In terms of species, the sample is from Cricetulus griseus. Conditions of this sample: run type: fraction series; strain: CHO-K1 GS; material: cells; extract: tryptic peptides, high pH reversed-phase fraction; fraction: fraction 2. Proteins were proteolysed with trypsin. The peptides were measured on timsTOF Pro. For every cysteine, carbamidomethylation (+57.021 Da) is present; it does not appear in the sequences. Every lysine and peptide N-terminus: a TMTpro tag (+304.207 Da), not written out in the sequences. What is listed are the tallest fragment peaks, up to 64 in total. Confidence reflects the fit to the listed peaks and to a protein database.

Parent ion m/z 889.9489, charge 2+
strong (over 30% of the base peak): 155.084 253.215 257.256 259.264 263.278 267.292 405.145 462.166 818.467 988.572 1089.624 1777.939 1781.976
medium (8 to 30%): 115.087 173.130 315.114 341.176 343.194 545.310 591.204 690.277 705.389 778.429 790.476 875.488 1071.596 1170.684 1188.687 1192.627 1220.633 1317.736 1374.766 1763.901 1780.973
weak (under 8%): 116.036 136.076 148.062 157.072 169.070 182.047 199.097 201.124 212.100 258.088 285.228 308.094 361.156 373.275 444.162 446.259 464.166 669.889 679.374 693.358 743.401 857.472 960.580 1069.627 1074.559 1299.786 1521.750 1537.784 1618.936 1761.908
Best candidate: GAGTGGLGLTVEGPCE (confidence 0.99)
Elemental formula: C68[13C]7H124N18[15N]2O27S
Monoisotopic mass: 1777.8841 Da
Explained intensity: 33%
Order taken from the database: G1-G6
Annotated peaks:
- y1, 148.062
- y2, 308.094
- int GPC, 315.114
- y3, 405.145
- y4-H2O, 444.162
- y4, 462.166
- y5, 591.204
- y6, 690.277
- b6, 705.389
- a7, 790.476
- b7, 818.467
- b8-H2O, 857.472
- b8, 875.488
- a9, 960.580
- b9, 988.572
- b10-H2O, 1071.596
- b10, 1089.624
- b11-H2O, 1170.684
- b11, 1188.687
- b12, 1317.736
- b13, 1374.766